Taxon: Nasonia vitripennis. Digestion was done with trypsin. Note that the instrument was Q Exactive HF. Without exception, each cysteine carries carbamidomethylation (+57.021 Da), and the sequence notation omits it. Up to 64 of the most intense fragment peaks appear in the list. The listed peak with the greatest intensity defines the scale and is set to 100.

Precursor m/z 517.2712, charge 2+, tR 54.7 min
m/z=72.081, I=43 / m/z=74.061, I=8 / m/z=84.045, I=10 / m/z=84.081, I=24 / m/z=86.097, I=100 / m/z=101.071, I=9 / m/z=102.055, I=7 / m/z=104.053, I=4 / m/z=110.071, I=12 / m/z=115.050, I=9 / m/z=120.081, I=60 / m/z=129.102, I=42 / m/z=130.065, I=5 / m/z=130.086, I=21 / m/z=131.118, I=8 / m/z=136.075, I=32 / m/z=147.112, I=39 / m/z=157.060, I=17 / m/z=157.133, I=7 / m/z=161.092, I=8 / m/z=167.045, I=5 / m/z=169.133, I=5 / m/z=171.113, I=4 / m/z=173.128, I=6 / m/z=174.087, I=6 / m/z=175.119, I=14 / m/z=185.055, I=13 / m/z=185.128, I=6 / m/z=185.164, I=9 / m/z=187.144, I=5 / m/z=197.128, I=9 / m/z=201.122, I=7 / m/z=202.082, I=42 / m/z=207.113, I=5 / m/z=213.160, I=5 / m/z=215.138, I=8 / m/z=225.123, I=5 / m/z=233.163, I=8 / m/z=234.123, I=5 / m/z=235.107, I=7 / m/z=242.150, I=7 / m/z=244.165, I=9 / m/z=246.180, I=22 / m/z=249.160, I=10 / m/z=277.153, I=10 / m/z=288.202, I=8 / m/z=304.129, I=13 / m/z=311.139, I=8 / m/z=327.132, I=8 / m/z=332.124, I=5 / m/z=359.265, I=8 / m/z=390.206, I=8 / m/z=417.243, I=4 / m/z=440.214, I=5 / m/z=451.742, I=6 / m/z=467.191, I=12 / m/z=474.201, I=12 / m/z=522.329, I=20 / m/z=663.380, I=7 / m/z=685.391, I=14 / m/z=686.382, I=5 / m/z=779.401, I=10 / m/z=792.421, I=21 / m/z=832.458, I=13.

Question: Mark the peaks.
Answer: 147.11 -> y1 +K | 246.18 -> y2 +V | 359.27 -> y3 +I | 522.33 -> y4 +Y | 685.39 -> y5 +Y | 832.46 -> y6 +F | 202.08 -> b2 +SN | 129.10 -> y1-H2O | 130.09 -> y1-NH3 | 185.06 -> b2-NH3 | 332.12 -> b3-NH3 | 174.09 -> a2 | 185.16 -> int IV-CO | 213.16 -> int IV | 249.16 -> int YI-CO | 277.15 -> int YI | 311.14 -> int FY | 327.13 -> int YY | 440.21 -> int YYI | 474.20 -> int FYY | 72.08 -> immonium V | 84.08 -> immonium K-NH3 | 86.10 -> immonium L/I | 120.08 -> immonium F | 136.08 -> immonium Y

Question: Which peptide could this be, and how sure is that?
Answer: SNFYYIVK (0.99)